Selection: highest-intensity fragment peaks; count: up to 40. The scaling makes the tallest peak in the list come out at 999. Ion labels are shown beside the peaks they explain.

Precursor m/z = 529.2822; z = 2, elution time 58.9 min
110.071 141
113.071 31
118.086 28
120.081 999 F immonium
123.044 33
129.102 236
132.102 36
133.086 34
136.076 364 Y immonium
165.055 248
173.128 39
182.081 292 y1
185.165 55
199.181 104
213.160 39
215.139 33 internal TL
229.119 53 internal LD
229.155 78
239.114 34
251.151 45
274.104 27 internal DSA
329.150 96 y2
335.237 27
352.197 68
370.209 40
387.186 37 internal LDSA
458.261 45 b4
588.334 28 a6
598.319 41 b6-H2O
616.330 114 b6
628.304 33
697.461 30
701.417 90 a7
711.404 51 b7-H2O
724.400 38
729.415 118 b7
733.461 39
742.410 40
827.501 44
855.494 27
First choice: KTLDSALFY
ID confidence: 99%
Precursor error: +0.6 ppm
Matched intensity: 60%
Backbone bonds with an ion: 4 of 8
Source protein: Ubiquitin carboxyl-terminal hydrolase 24 (USP24, Q9UPU5)
Residues: 2244-2252
Observed mass: 1056.550 Da
Residues whose order the peaks leave open: K1-D4, S5-A6

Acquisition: Sample from Homo sapiens. Sample details: material: lung tumor tissue; clinical group: non-small cell lung carcinoma; extract: MHC class I immunoprecipitation (W6/32), eluted peptides. Which protease was used? None; the peptides were measured undigested. The instrument was orbitrap.